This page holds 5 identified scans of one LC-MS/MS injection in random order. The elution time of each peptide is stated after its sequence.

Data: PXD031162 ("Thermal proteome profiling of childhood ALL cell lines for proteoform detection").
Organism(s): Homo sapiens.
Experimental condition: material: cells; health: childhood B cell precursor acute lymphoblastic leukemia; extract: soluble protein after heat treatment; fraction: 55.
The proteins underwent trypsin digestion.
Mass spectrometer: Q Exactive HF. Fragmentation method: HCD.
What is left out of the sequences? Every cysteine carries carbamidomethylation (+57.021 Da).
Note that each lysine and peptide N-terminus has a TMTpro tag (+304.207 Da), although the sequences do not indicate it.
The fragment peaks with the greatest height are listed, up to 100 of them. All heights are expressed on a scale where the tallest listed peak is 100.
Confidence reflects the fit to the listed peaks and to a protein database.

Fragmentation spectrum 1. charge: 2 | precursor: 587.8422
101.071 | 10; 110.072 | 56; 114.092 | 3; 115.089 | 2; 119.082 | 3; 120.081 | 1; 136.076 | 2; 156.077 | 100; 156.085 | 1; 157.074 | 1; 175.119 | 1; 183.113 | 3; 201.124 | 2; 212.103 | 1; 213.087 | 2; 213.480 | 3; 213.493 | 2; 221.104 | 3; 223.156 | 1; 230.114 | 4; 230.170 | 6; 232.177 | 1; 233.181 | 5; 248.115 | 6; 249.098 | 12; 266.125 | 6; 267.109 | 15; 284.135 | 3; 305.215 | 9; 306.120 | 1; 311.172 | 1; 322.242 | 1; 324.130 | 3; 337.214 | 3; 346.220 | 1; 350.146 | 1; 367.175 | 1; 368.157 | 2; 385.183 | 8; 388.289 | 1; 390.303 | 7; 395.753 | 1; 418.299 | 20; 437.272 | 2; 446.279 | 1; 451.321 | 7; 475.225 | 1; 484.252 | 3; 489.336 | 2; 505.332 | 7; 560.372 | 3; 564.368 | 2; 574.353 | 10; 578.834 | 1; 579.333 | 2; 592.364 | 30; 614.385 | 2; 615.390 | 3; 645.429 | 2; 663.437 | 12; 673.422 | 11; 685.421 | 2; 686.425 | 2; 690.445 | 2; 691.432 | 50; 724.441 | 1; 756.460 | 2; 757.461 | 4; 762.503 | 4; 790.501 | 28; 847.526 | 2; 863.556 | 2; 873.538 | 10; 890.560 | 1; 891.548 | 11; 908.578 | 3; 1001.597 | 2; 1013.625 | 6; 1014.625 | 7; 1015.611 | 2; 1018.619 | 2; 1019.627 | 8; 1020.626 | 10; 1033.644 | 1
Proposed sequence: LSSVVTQH (prob. 99%)
Peaks accounted for: 156.08 is y1+, 284.14 is y2+, 385.18 is y3+, 484.25 is y4+, 418.30 is b1+, 505.33 is b2+, 592.36 is b3+, 691.43 is b4+, 790.50 is b5+, 891.55 is b6+, 266.13 is y2-H2O+, 267.11 is y2-NH3+, 367.18 is y3-H2O+, 368.16 is y3-NH3+, 574.35 is b3-H2O+, 673.42 is b4-H2O+, 873.54 is b6-H2O+, 1001.60 is b7-H2O+, 390.30 is a1+, 564.37 is a3+, 663.44 is a4+, 762.50 is a5+, 863.56 is a6+, 578.83 is prec-H2O++, 579.33 is prec-NH3++, 183.11 is internal VT-H2O, 201.12 is internal VT, 212.10 is internal TQ-H2O, 230.11 is internal TQ, 101.07 is immonium Q, 110.07 is immonium H, 305.22 is tag ion
Elution time: 39.6 minutes

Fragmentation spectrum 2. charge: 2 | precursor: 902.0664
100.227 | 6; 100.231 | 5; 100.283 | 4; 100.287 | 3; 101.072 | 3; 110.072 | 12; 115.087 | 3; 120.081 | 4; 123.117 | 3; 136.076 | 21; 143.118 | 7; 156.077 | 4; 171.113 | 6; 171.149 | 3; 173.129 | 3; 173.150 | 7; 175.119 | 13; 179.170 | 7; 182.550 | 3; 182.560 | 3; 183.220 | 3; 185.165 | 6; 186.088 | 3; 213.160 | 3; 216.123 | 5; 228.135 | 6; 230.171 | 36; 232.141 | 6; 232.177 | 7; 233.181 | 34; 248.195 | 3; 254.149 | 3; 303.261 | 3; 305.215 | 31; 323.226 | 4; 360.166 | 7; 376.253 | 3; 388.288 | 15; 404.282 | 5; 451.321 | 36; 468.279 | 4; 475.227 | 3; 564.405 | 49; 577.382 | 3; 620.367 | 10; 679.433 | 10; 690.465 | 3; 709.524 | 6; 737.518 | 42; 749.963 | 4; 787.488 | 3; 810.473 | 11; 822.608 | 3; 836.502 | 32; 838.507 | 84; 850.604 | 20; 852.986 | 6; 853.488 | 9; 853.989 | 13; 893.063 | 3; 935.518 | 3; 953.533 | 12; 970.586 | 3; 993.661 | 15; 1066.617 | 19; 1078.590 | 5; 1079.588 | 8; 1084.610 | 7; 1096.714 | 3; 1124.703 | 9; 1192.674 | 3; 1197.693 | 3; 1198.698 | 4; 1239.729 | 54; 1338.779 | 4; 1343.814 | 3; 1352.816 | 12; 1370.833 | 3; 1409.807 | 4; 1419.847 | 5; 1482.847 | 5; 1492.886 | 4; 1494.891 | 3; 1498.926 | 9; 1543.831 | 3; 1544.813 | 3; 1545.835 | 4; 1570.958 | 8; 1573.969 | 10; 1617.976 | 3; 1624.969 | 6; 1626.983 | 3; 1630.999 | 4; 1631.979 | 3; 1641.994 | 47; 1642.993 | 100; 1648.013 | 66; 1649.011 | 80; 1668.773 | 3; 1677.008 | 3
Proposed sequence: KLE[+14.0157]MDLK (prob. 90%)
Peaks accounted for: 451.32 is y1+, 564.41 is y2+, 679.43 is y3+, 810.47 is y4+, 953.53 is y5+, 1066.62 is y6+, 737.52 is b1+, 850.60 is b2+, 993.66 is b3+, 1124.70 is b4+, 1239.73 is b5+, 620.37 is b5++, 1352.82 is b6+, 935.52 is y5-H2O+, 709.52 is a1+, 822.61 is a2+, 1096.71 is a4+, 893.06 is prec-H2O++, 305.22 is tag ion
Elution time: 48.7 minutes

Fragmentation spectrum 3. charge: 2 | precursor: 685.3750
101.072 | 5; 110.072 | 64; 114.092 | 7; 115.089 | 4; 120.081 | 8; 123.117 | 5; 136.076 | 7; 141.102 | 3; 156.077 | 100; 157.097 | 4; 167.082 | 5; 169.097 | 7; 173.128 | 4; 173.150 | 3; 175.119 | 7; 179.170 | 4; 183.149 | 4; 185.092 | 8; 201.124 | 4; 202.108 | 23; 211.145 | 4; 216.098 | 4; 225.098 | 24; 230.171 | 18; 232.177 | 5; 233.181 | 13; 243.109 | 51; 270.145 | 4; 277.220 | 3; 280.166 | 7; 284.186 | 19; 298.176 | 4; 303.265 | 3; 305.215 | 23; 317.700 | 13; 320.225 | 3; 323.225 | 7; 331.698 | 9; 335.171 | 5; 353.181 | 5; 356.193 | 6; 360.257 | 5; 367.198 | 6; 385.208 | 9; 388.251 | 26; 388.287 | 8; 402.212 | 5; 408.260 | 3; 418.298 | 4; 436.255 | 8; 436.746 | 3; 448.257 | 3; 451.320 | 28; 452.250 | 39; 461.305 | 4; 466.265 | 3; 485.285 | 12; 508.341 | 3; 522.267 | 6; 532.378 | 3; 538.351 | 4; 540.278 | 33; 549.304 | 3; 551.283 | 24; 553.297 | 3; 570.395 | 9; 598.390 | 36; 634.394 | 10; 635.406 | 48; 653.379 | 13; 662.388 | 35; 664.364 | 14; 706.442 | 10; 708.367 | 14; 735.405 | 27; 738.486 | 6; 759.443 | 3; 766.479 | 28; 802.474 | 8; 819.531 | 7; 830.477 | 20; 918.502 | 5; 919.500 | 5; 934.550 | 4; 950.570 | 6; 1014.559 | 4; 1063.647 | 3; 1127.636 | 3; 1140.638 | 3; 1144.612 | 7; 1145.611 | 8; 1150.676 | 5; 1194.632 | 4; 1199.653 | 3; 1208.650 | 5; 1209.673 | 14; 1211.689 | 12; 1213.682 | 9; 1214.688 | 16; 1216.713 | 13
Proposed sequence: M[+15.9949]PLPAPSLSH (prob. 90%)
Peaks accounted for: 156.08 is y1+, 243.11 is y2+, 356.19 is y3+, 540.28 is y5+, 708.37 is y7+, 918.50 is y9+, 452.25 is b1+, 549.30 is b2+, 662.39 is b3+, 759.44 is b4+, 830.48 is b5+, 1014.56 is b7+, 1214.69 is b9+, 225.10 is y2-H2O+, 522.27 is y5-H2O+, 598.39 is b3-CH4SO+, 766.48 is b5-CH4SO+, 950.57 is b7-CH4SO+, 1063.65 is b8-CH4SO+, 1150.68 is b9-CH4SO+, 634.39 is a3+, 653.38 is prec-CH4SO++, 280.17 is internal PSL-H2O, 298.18 is internal PSL, 353.18 is internal PAPS, 385.21 is internal PSLS, 466.27 is internal PAPSL, 553.30 is internal PAPSLS, 110.07 is immonium H, 305.22 is tag ion, 919.50 is y9+ M+1
Elution time: 43.8 minutes

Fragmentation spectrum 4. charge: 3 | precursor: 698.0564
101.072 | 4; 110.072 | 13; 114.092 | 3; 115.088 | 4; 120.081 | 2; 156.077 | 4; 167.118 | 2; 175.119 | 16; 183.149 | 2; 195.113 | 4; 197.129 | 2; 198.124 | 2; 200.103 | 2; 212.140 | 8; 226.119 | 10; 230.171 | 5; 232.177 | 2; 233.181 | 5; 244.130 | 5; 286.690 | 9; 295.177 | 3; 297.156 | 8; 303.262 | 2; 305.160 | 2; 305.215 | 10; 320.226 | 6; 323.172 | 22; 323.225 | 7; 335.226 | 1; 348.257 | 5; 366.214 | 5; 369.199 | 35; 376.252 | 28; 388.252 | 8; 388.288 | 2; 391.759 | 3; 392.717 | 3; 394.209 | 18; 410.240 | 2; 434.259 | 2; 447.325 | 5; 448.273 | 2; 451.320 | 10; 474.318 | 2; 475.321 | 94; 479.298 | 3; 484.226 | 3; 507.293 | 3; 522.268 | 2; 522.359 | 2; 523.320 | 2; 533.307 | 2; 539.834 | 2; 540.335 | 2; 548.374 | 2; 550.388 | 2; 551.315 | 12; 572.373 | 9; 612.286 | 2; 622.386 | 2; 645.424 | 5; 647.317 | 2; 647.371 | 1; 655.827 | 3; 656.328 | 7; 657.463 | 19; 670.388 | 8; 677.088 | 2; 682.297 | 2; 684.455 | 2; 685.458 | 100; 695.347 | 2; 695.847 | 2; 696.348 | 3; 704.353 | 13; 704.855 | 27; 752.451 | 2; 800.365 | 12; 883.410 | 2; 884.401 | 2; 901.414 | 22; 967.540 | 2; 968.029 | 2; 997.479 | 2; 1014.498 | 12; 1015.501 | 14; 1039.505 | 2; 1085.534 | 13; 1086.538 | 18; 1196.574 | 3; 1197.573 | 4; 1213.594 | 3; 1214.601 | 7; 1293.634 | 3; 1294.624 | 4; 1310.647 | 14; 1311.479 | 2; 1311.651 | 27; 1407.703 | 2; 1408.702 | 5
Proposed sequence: AVPLPPQALTTSQDGHR (prob. 99%)
Peaks accounted for: 175.12 is y1+, 369.20 is y3+, 484.23 is y4+, 612.29 is y5+, 800.37 is y7+, 901.41 is y8+, 1014.50 is y9+, 1085.53 is y10+, 1213.59 is y11+, 1310.65 is y12+, 655.83 is y12++, 1407.70 is y13+, 704.35 is y13++, 376.25 is b1+, 475.32 is b2+, 572.37 is b3+, 685.46 is b4+, 682.30 is y6-NH3+, 883.41 is y8-H2O+, 997.48 is y9-NH3+, 1196.57 is y11-NH3+, 647.32 is y12-NH3++, 695.35 is y13-H2O++, 695.85 is y13-NH3++, 348.26 is a1+, 447.33 is a2+, 657.46 is a4+, 167.12 is internal PP-CO, 195.11 is internal PP, 197.13 is internal VP, 198.12 is internal PQ-CO, 200.10 is internal QA, 226.12 is internal PQ, 297.16 is internal PQA, 323.17 is internal PPQ, 394.21 is internal PPQA, 410.24 is internal PQAL, 507.29 is internal PPQAL, 533.31 is internal PLPPQ, 101.07 is immonium Q, 110.07 is immonium H, 305.22 is tag ion, 696.35 is y13-NH3++ M+1, 1015.50 is y9+ M+1, 1197.57 is y11-NH3+ M+1
Elution time: 45.3 minutes

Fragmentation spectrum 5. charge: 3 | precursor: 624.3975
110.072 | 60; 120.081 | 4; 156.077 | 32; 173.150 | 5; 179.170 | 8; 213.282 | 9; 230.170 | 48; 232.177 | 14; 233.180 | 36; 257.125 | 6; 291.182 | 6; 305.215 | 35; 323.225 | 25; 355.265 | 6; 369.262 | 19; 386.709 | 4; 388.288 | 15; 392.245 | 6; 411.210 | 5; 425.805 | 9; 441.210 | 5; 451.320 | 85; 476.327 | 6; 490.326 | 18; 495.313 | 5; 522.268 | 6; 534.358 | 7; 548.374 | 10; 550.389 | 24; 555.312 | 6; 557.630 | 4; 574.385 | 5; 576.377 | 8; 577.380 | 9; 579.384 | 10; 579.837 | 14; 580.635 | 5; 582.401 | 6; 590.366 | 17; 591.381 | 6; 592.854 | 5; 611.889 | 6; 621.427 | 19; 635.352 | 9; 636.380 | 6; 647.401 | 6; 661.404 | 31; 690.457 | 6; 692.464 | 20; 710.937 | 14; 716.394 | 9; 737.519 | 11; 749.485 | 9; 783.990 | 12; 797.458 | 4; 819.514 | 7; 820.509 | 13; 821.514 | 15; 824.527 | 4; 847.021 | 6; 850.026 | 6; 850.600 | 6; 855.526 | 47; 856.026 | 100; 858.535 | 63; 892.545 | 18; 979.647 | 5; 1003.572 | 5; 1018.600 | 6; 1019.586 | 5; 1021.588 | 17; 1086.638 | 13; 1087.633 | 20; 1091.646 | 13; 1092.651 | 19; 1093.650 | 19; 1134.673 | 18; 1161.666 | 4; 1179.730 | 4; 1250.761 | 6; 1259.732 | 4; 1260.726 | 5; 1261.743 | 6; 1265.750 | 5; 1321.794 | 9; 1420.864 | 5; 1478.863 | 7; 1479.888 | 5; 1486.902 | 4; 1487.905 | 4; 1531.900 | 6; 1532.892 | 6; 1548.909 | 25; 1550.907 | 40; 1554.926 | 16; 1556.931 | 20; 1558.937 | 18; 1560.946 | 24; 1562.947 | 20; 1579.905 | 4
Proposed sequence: KLEE[+14.0157]GAAVK (prob. 90%)
Peaks accounted for: 451.32 is y1+, 550.39 is y2+, 621.43 is y3+, 692.46 is y4+, 749.49 is y5+, 892.55 is y6+, 1021.59 is y7+, 1134.67 is y8+, 737.52 is b1+, 369.26 is b1++, 850.60 is b2+, 425.81 is b2++, 979.65 is b3+, 490.33 is b3++, 1179.73 is b5+, 590.37 is b5++, 1250.76 is b6+, 1321.79 is b7+, 661.40 is b7++, 1420.86 is b8+, 710.94 is b8++, 1003.57 is y7-H2O+, 305.22 is tag ion
Elution time: 37.0 minutes